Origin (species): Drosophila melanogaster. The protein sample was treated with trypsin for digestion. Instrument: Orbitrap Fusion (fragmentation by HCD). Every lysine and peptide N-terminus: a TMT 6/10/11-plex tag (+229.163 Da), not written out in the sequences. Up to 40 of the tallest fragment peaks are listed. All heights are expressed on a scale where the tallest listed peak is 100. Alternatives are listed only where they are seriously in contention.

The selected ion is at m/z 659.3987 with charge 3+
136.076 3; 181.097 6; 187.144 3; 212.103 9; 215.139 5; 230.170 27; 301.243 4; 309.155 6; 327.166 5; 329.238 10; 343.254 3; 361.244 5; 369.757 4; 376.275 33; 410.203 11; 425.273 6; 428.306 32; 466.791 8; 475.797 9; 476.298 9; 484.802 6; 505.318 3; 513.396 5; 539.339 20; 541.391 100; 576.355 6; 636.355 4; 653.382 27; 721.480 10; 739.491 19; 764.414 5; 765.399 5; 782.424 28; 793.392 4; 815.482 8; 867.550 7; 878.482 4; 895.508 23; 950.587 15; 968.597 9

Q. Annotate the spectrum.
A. y1 +K (376.275), y2 +Y (539.339), y3 +N (653.382), y4 +E (782.424), y5 +I (895.508), b1 +V (329.238), b2 +V (428.306), b3 +I (541.391), b5 +PT (739.491), b6 +Q (867.550), b7 +T (968.597), y3-NH3 (636.355), y4-H2O (764.414), y4-NH3 (765.399), y5-NH3 (878.482), b5-H2O (721.480), b7-H2O (950.587), a1 (301.243), a3 (513.396), int TI-CO (187.144), int TI (215.139), int PTQ-H2O (309.155), int PTQ (327.166), immonium Y (136.076), cleaved tag (230.170)

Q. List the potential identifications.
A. VVIPTQTIIENYK (high, 99%)

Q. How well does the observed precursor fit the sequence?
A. The theoretical m/z is 659.3993, which gives an error of -0.9 ppm.